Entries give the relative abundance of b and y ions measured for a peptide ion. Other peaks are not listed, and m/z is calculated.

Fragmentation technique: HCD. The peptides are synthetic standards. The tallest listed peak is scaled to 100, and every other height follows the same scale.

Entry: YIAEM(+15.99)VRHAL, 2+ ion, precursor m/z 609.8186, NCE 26
132.10 5 y1
203.14 7 y2
277.15 37 b2
340.20 9 y3
348.19 8 b3
436.23 5 y7^2
471.74 44 y8^2
496.30 18 y4
508.75 24 b8^2
528.29 18 y9^2
544.27 49 b9^2
595.37 9 y5
742.40 11 y6
871.45 21 y7
879.44 13 b7
942.48 100 y8
1016.50 8 b8

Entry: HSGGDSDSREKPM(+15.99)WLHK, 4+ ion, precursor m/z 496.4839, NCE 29
147.11 26 y1
225.10 21 b2
284.17 5 y2
414.22 7 y6^2
443.24 100 y10^3
454.17 16 b5
510.59 21 y12^3
548.93 13 y13^3
567.25 8 b15^3
578.75 8 b11^2
586.95 18 y15^3
612.94 47 b16^3
615.96 42 y16^3
656.23 51 b7

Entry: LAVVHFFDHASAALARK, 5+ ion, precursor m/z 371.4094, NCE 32
147.11 9 y1
185.13 17 b2
244.17 15 y4^2
279.69 8 y5^2
284.20 2 b3
303.21 11 y2
308.85 3 y9^3
315.21 8 y6^2
358.72 8 y7^2
374.25 100 y3
394.24 7 y8^2
456.23 3 b13^3
462.77 15 y9^2
487.34 67 y4
490.92 14 y13^3
520.29 8 y10^2
558.37 55 y5
593.82 11 y11^2
629.41 32 y6
667.35 19 y12^2
716.44 79 y7
787.48 39 y8
924.54 5 y9
1039.56 3 y10

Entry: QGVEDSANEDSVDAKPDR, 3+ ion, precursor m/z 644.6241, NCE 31
175.12 28 y1
186.09 37 b2
258.15 2 y4^2
285.16 32 b3
293.67 11 y5^2
351.18 13 y6^2
387.20 100 y3
400.72 8 y7^2
414.20 5 b4
444.23 21 y8^2
501.75 15 y9^2
515.29 22 y4
529.23 3 b5
566.27 18 y10^2
586.33 42 y5
616.26 3 b6
623.29 46 y11^2
658.81 37 y12^2
687.29 2 b7
701.36 44 y6
702.32 64 y13^2
759.84 67 y14^2
800.43 14 y7
824.36 48 y15^2
873.89 6 y16^2
887.46 19 y8
902.40 8 y17^2
1002.49 19 y9
1131.53 7 y10
1245.57 9 y11